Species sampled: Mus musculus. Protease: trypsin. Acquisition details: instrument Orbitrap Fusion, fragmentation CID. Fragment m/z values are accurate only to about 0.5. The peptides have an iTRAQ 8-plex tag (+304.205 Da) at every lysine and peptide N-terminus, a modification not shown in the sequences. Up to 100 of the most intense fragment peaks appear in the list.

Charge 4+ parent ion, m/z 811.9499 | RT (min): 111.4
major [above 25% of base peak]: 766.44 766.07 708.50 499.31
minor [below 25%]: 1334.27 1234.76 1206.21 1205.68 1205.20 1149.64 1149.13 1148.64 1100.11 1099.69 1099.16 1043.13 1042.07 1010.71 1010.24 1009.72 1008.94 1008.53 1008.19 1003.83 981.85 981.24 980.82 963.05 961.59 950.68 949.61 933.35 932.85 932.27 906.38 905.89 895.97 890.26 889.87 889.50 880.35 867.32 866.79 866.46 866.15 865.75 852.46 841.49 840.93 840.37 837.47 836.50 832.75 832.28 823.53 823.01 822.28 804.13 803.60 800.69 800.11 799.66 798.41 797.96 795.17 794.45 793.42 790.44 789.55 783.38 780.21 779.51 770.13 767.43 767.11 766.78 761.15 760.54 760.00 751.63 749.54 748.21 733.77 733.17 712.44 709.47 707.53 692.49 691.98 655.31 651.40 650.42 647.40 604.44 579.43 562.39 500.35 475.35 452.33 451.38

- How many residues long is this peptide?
  It has 22 residues.

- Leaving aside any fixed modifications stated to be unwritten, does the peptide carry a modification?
  The answer is no.

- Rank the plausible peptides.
  GFIQSLKDDPSQSANVLGEAQK 99%

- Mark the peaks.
  y1 451.38, y2 579.43, y3 650.42, y4 779.51, y5 836.50, y6 949.61, y16³⁺ 766.07, b3-H2O 604.44, b11-H2O²⁺ 890.26, y1+i 452.33, y3+i 651.40

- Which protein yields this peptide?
  Immunoglobulin G-binding protein A (spa, P38507, Staphylococcus aureus), residues 63 to 84.

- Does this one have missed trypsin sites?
  Missed cleavages: 1; C-terminal to K7.

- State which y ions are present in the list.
  y1, y2, y3, y4, y5, y6 and y16.